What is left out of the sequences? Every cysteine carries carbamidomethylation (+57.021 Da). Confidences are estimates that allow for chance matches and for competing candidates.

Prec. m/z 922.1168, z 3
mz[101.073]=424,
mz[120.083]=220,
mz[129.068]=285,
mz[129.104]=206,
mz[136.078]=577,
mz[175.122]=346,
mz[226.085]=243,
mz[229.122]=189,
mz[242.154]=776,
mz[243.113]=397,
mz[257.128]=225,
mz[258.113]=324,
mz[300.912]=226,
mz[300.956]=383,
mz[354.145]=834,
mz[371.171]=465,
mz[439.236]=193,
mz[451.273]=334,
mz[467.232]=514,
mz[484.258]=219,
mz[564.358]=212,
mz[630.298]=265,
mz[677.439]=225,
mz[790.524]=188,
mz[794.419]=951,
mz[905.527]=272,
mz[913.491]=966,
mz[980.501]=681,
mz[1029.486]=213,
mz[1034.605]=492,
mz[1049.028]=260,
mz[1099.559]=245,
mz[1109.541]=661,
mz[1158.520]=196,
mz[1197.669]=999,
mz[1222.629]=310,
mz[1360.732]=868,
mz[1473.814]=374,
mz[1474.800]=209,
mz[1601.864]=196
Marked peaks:
ion	m/z
y1 +R	175.12
y6	794.42
y7 +W	980.50
y8 +E	1109.54
y9 +I	1222.63
b2 +GA	129.07
b3 +E	258.11
b9	1029.49
b10 +E	1158.52
a2	101.07
immonium F	120.08
immonium Y	136.08
Best candidate: GAEAFKDFYEQQQIEWPMFLMR, probability 0.90
Precursor mass error: +16.6 ppm; Intensity explained: 32%; Backbone bonds with an ion: 9 of 21; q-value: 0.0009; From protein: DNA primase (dnaG, A0A2X0PY11); Taxon: Brochothrix thermosphacta; Order taken from the database: G1-A2, A4-Y9, P17-M21

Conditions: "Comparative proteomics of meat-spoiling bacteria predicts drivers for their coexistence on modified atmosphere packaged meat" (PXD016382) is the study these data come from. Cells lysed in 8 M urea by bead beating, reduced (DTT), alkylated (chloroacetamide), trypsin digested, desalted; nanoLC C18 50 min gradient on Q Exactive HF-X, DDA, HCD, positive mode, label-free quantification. Proteins were digested with trypsin. Spectra from Q Exactive HF-X, fragmentation method HCD.